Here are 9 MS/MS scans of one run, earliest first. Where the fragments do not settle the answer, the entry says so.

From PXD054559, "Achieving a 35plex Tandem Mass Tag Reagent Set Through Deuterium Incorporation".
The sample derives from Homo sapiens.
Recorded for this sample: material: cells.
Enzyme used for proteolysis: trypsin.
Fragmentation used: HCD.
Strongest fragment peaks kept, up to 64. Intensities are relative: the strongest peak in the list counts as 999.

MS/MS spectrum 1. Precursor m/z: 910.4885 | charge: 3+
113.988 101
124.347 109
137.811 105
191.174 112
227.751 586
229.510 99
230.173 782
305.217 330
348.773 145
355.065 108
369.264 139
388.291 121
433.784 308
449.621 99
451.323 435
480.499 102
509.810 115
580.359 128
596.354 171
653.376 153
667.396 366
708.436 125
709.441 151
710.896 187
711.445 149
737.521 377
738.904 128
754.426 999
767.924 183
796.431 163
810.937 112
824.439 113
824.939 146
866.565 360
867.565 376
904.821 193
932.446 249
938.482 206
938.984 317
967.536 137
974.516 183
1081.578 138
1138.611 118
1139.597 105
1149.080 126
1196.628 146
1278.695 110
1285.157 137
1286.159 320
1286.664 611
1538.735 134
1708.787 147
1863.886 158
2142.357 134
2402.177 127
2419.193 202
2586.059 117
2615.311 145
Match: (+304.21)-K(+304.21)EPGGGGGGGGGGGGGGGGVSSEK(+304.21) at M+1
Confidence in the match: 99%
Alternative assignments: none
Matched intensity: 45%
Backbone bonds with an ion: 14 of 23
Organism: Homo sapiens
Precursor neutral mass: 2728.444 Da (M+1 peak)
Ions assigned:
  451.32 y1
  580.36 y2
  667.40 y3
  754.43 y4
  967.54 y7
  1081.58 y9
  1138.61 y10
  1708.79 y20
  737.52 b1
  369.26 b1^2
  866.57 b2
  433.78 b2^2
  596.35 b7^2
  653.38 b9^2
  738.90 b12^2
  824.44 b15^2
  938.48 b19^2
  305.22 cleaved tag
  824.94 b15^2 M+1
  867.57 b2 M+1
  938.98 b19^2 M+1

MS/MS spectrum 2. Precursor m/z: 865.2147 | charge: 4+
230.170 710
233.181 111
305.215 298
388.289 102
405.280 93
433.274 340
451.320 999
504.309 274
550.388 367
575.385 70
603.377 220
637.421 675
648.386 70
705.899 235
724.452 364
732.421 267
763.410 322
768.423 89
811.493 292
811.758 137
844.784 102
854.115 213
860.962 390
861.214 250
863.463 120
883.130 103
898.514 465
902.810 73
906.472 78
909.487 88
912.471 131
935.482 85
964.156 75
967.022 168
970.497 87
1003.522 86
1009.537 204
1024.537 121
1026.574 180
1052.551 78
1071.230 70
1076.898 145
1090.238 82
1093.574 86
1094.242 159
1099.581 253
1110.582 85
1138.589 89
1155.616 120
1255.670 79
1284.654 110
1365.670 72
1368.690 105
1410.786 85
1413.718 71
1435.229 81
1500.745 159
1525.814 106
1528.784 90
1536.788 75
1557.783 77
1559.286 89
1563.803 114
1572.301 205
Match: (+304.21)-QAVEMK(+304.21)N(+0.98)DK(+304.21)SEEEQSSSSVK(+304.21)
Confidence in the match: 99%
Alternative assignments: none
Matched intensity: 68%
Backbone bonds with an ion: 19 of 19
Organism: Homo sapiens
Precursor neutral mass: 3456.830 Da
Ions assigned:
  451.32 y1
  550.39 y2
  637.42 y3
  724.45 y4
  811.49 y5
  898.51 y6
  1026.57 y7
  1155.62 y8
  1284.65 y9
  1413.72 y10
  1500.75 y11
  967.02 y12^2
  1024.54 y13^2
  909.49 y16^3
  433.27 b1
  504.31 b2
  603.38 b3
  732.42 b4
  863.46 b5
  648.39 b6^2
  1410.79 b7
  705.90 b7^2
  1525.81 b8
  763.41 b8^2
  768.42 b12^3
  854.12 b14^3
  883.13 b15^3
  1009.54 y7-NH3
  1138.59 y8-NH3
  405.28 a1
  575.39 a3
  860.96 parent-NH3^4
  305.22 cleaved tag
  861.21 parent-NH3^4 M+1

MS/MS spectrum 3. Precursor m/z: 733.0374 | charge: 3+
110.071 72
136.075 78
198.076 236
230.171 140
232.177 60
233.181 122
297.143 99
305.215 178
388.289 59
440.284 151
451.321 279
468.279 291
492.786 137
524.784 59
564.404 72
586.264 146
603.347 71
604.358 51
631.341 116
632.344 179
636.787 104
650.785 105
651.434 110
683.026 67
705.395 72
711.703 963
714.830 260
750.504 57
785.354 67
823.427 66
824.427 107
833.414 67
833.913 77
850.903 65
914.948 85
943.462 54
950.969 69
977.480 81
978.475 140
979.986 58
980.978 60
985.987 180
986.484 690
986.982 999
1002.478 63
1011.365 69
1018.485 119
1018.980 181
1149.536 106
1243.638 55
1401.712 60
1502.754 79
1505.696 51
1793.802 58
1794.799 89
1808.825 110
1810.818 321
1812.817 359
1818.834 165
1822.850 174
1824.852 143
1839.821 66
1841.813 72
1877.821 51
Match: no confident match
Precursor neutral mass: 2196.090 Da

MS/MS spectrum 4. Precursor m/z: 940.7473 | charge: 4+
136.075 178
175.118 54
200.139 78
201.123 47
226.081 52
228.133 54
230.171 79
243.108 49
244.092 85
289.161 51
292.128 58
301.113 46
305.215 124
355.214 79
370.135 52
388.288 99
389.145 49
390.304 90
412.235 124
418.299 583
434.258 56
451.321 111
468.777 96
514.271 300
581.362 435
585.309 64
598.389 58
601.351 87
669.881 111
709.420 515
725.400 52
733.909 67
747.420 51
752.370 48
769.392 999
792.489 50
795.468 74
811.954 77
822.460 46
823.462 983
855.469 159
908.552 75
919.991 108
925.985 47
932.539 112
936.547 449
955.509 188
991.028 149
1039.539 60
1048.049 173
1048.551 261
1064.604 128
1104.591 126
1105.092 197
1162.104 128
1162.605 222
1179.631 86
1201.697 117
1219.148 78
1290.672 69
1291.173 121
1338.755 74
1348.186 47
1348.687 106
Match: (+304.21)-IYQNIQDGSLDLNAAESGVQHK(+304.21)PSAPQGGR at M+1
Confidence in the match: 90%
Alternative assignments: none
Matched intensity: 87%
Backbone bonds with an ion: 23 of 29
Organism: Homo sapiens
Precursor neutral mass: 3758.960 Da (M+1 peak)
Ions assigned:
  175.12 y1
  289.16 y3
  514.27 y5
  585.31 y6
  769.39 y8
  1201.70 y9
  601.35 y9^2
  1338.76 y10
  669.88 y10^2
  733.91 y11^2
  811.95 y13^2
  855.47 y14^2
  919.99 y15^2
  955.51 y16^2
  991.03 y17^2
  1048.05 y18^2
  1104.59 y19^2
  1162.10 y20^2
  1290.67 y23^2
  1348.19 y24^2
  418.30 b1
  581.36 b2
  709.42 b3
  823.46 b4
  936.55 b5
  1064.60 b6
  1179.63 b7
  752.37 y8-NH3
  725.40 y11-NH3^2
  1039.54 y18-NH3^2
  1162.61 b7-NH3
  390.30 a1
  795.47 a4
  908.55 a5
  200.14 internal NI-CO
  201.12 internal SL
  228.13 internal NI
  243.11 internal QN
  244.09 internal QD
  292.13 internal YQ
  301.11 internal QDG
  136.08 imm. Y
  305.22 cleaved tag
  1048.55 y18^2 M+1
  1105.09 y19^2 M+1
  1291.17 y23^2 M+1
  1348.69 y24^2 M+1

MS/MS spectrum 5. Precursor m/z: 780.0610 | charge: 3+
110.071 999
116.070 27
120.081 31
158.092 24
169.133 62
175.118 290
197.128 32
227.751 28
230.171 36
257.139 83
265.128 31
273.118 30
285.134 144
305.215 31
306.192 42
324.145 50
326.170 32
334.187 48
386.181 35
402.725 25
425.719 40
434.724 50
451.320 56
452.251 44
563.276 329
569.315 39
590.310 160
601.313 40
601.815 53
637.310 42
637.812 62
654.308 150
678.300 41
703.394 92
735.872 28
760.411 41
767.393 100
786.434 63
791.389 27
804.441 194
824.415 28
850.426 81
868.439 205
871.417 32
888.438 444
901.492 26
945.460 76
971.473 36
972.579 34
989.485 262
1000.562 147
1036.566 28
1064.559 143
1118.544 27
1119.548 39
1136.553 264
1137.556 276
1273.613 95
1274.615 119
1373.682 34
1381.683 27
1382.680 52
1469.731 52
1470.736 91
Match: (+304.21)-M(+15.99)SDLTPVHFTPLDSSVDR at M+1
Confidence in the match: 99%
Alternative assignments: none
Matched intensity: 87%
Backbone bonds with an ion: 12 of 17
Organism: Homo sapiens
Precursor neutral mass: 2337.161 Da (M+1 peak)
Ions assigned:
  175.12 y1
  563.28 y5
  678.30 y6
  791.39 y7
  888.44 y8
  989.49 y9
  1136.55 y10
  1273.61 y11
  637.31 y11^2
  1469.73 y13
  452.25 b1
  654.31 b3
  767.39 b4
  868.44 b5
  1064.56 b7
  601.31 b8^2
  158.09 y1-NH3
  273.12 y2-NH3
  871.42 y8-NH3
  971.47 y9-H2O
  1118.54 y10-H2O
  590.31 b3-CH4SO
  703.39 b4-CH4SO
  804.44 b5-CH4SO
  850.43 b5-H2O
  901.49 b6-CH4SO
  1000.56 b7-CH4SO
  1036.57 a7
  169.13 internal PV-CO
  197.13 internal PV
  257.14 internal HF-CO
  285.13 internal HF
  326.17 internal PLD
  334.19 internal PVH
  386.18 internal HFT
  110.07 imm. H
  120.08 imm. F
  305.22 cleaved tag
  601.82 b8^2 M+1
  637.81 y11^2 M+1
  1119.55 y10-H2O M+1
  1137.56 y10 M+1
  1274.62 y11 M+1
  1470.74 y13 M+1

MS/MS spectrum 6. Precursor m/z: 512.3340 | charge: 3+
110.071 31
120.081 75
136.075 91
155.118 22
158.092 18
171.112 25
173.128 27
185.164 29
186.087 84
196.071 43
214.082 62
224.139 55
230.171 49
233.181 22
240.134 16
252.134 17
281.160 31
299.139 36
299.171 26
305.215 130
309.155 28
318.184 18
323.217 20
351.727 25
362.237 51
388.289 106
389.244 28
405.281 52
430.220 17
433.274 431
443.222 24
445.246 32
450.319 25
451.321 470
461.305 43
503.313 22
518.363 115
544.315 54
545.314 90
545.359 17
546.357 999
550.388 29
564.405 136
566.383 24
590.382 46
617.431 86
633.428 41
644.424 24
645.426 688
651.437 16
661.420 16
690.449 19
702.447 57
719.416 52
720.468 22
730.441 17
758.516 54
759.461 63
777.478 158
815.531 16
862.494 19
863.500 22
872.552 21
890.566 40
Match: (+304.21)-GALVLGS(-18.01)SLK(+304.21)
Confidence in the match: 60%
Alternative assignments: (+304.21)-GALVLGSS(-18.01)LK(+304.21), probability 30%
Same sequence; the site is what is uncertain.
Organism: Homo sapiens
Precursor neutral mass: 1533.980 Da
Ions assigned for the first candidate:
  451.32 y1
  564.41 y2
  651.44 y3
  777.48 y5
  389.24 y5^2
  890.57 y6
  362.24 b1
  433.27 b2
  546.36 b3
  645.43 b4
  758.52 b5
  815.53 b6
  633.43 y3-H2O
  702.45 y4-H2O
  351.73 y4-H2O^2
  872.55 y6-H2O
  405.28 a2
  518.36 a3
  617.43 a4
  171.11 internal LG
  196.07 internal GS(-18.01)S-H2O
  214.08 internal GS(-18.01)S
  240.13 internal LGS(-18.01)
  305.22 cleaved tag

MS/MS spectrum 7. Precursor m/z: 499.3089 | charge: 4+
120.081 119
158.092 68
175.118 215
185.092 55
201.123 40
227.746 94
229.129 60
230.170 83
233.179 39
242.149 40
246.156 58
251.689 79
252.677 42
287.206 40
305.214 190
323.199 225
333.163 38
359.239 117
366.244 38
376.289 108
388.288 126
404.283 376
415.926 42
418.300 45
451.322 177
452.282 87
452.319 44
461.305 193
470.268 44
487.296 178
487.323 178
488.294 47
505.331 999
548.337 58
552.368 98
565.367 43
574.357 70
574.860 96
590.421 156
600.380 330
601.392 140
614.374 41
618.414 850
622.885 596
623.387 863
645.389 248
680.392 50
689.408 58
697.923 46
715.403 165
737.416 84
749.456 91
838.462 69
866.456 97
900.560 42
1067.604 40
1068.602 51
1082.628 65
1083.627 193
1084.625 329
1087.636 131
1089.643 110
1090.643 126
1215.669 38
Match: (+304.21)-VTIMPK(+304.21)DIQLAR at M+1
Confidence in the match: 99%
Alternative assignments: none
Matched intensity: 64%
Backbone bonds with an ion: 11 of 11
Precursor neutral mass: 1993.206 Da (M+1 peak)
Ions assigned:
  175.12 y1
  246.16 y2
  359.24 y3
  487.30 y4
  600.38 y5
  715.40 y6
  574.36 y7^2
  622.89 y8^2
  404.28 b1
  505.33 b2
  618.41 b3
  749.46 b4
  158.09 y1-NH3
  229.13 y2-NH3
  470.27 y4-NH3
  614.37 y8-NH3^2
  487.32 b2-H2O
  376.29 a1
  590.42 a3
  242.15 internal IQ
  548.34 internal K(+304.21)D
  645.39 internal PK(+304.21)D
  305.21 cleaved tag
  574.86 y7^2 M+1
  623.39 y8^2 M+1

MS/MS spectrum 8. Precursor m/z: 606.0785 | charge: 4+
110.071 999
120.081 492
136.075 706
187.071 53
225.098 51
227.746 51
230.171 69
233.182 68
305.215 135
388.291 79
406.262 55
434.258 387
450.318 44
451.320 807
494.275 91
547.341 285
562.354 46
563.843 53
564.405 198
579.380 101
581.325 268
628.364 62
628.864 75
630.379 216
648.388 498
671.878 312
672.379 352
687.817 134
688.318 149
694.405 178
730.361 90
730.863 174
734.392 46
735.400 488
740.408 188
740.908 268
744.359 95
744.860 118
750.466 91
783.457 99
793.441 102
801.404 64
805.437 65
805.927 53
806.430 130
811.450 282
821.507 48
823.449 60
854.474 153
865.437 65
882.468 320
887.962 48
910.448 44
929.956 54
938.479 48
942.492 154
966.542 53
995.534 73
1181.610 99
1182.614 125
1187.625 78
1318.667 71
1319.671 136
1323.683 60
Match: (+304.21)-EITYMHSEGILAGELK(+304.21) + a sodium ion in place of a proton (+21.982 Da) (site open)
Confidence in the match: 90%
Alternative assignments: none
Precursor neutral mass: 2420.285 Da
Ions assigned:
  451.32 y1
  564.41 y2
  750.47 y4
  821.51 y5
  628.36 y9^2
  671.88 y10^2
  740.41 y11^2
  805.93 y12^2
  434.26 b1
  547.34 b2
  648.39 b3
  811.45 b4
  942.49 b5
  687.82 b9^2
  744.36 b10^2
  630.38 b3-H2O
  793.44 b4-H2O
  406.26 a1
  783.46 a4
  187.07 internal GE
  225.10 internal HS
  110.07 imm. H
  136.08 imm. Y
  305.22 cleaved tag
  628.86 y9^2 M+1
  672.38 y10^2 M+1
  688.32 b9^2 M+1
  740.91 y11^2 M+1
  744.86 b10^2 M+1

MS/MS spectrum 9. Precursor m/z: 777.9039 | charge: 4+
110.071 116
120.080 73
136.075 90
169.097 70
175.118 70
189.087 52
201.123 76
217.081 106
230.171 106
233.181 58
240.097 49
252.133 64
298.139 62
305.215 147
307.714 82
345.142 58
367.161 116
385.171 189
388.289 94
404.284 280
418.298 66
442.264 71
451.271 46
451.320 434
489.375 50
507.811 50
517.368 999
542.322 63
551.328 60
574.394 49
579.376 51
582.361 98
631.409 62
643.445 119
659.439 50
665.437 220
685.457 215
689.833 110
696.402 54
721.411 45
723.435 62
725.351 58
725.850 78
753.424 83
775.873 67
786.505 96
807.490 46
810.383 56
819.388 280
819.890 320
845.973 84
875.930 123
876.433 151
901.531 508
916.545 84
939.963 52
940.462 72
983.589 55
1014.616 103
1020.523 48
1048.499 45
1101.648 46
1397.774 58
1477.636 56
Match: (+304.21)-VIPATDLSEQISTAGTEASGTGNMK(+304.21) with a sodium ion in place of a proton (+21.982 Da); the site is not settled
Confidence in the match: 90%
Alternative assignments: none
Organism: Homo sapiens
Precursor neutral mass: 3107.586 Da
Ions assigned:
  451.32 y1
  582.36 y2
  696.40 y3
  753.42 y4
  689.83 y11^2
  725.35 y12^2
  775.87 y13^2
  819.39 y14^2
  875.93 y15^2
  939.96 y16^2
  404.28 b1
  517.37 b2
  685.46 b4
  786.51 b5
  901.53 b6
  1014.62 b7
  1101.65 b8
  810.38 y14-H2O^2
  489.38 a2
  169.10 internal PA
  189.09 internal ST
  201.12 internal LS
  217.08 internal TD
  345.14 internal SEQ
  385.17 internal PATD
  305.22 cleaved tag
  725.85 y12^2 M+1
  819.89 y14^2 M+1
  876.43 y15^2 M+1
  940.46 y16^2 M+1